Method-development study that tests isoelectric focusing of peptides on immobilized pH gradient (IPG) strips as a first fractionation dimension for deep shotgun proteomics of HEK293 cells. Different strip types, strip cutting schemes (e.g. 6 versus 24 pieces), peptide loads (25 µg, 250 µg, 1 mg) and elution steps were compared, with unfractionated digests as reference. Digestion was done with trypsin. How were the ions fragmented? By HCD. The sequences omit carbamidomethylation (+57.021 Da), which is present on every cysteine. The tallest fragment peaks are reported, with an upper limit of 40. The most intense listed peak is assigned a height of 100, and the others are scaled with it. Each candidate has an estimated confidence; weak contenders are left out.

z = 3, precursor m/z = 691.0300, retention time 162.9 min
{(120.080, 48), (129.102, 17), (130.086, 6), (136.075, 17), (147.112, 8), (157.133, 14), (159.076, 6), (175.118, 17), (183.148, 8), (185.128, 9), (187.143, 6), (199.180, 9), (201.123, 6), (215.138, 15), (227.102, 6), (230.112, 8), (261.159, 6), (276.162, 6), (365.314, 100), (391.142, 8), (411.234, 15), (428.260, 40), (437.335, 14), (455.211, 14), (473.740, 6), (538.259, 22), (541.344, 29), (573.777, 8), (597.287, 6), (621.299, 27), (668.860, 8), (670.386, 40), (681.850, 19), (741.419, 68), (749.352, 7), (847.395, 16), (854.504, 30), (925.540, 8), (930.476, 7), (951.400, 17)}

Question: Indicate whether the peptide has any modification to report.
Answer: Yes: carbamylation on the N-terminus.

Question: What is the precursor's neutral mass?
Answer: 2070.068 Da = 3 × (m/z − 1.00728).

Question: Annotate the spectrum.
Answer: 175.12 (y(1) +R) | 428.26 (y(4) +PGV) | 541.34 (y(5) +I) | 670.39 (y(6) +E) | 741.42 (y(7) +A) | 854.50 (y(8) +L) | 925.54 (y(9) +A) | 621.30 (b(5)) | 847.40 (b(7) +PE) | 411.23 (y(4)-NH3) | 668.86 (y(13)-NH3++) | 391.14 (b(3)-H2O) | 157.13 (internal-AL-CO) | 185.13 (internal-AL) | 227.10 (internal-PE) | 455.21 (internal-PEVE) | 597.29 (internal-PEVEAA) | 120.08 (F immonium)

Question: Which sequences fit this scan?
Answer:
  [+43.0058]-FSMVLPEVEAALAEIPGVR 99%

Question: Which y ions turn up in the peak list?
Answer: y1, y4, y5, y6, y7, y8 and y9.

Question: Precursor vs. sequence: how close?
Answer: The theoretical value, m/z 691.0346, yields a relative error of -6.7 ppm.

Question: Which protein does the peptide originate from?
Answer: Isochorismatase domain-containing protein 1 (ISOC1, Q96CN7), residues 185 to 203.